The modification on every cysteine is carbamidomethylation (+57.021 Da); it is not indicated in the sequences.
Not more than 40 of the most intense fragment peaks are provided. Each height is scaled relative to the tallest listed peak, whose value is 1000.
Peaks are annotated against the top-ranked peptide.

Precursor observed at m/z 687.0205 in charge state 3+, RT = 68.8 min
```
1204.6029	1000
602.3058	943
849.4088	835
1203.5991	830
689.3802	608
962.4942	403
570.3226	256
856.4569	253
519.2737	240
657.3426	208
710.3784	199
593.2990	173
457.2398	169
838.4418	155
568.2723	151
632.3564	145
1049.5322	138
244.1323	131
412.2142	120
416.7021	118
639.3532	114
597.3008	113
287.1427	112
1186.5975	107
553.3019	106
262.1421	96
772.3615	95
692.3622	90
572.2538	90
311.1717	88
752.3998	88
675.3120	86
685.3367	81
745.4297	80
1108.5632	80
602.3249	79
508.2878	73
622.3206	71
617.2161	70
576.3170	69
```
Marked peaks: y(2)-H2O = 244.1323, y(2) = 262.1421, b(3)-H2O = 311.1717, y(8)-NH3++ = 416.7021, b(4) = 457.2398, y(5) = 519.2737, b(5)-NH3 = 553.3019, b(5) = 570.3226, y(12)-H2O++ = 593.2990, y(12)++ = 602.3058, y(6) = 632.3564, b(6)-H2O = 639.3532, y(7) = 689.3802, b(7)-H2O = 710.3784, b(8)-H2O = 838.4418, y(8) = 849.4088, b(8) = 856.4569, y(9) = 962.4942, y(10) = 1049.5322, y(12) = 1203.5991, y(12) iso1 = 1204.6029
Rank 1: NTLQLSAQPGSLCGLSAVDK (99%)
Intensity explained: 79%
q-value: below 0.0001
Observed mass: 2058.040 Da
Residues whose order the peaks leave open: N1-Q4, S6-Q8, P9-G10, S16-V18, D19-K20

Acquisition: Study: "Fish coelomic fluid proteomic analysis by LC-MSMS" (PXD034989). The protease here was trypsin. Instrument of acquisition: timsTOF Pro.